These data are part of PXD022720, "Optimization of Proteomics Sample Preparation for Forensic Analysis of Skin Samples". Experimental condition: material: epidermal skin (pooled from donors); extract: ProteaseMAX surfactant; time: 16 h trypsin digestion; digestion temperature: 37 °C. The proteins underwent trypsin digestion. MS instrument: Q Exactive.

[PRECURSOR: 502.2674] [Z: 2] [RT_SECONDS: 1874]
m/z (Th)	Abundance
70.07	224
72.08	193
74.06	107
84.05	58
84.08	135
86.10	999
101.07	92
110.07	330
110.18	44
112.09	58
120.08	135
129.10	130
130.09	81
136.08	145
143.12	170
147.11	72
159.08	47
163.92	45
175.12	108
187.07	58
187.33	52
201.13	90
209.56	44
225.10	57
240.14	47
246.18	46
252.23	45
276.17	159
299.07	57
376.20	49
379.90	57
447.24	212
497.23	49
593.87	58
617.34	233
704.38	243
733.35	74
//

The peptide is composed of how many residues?
Length: 11 residues.

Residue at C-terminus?
Arginine, written R.

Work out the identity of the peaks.
y1 +R 175.12
y4 +SGG 376.20
y5 +A 447.24
y7 +GI 617.34
y8 +S 704.38
b2 +AD 187.07
a2 159.08
internal LS 201.13
L/I immonium 86.10
R-NH3 immonium 112.09

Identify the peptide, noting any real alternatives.
ADLSGIASGGR (very high)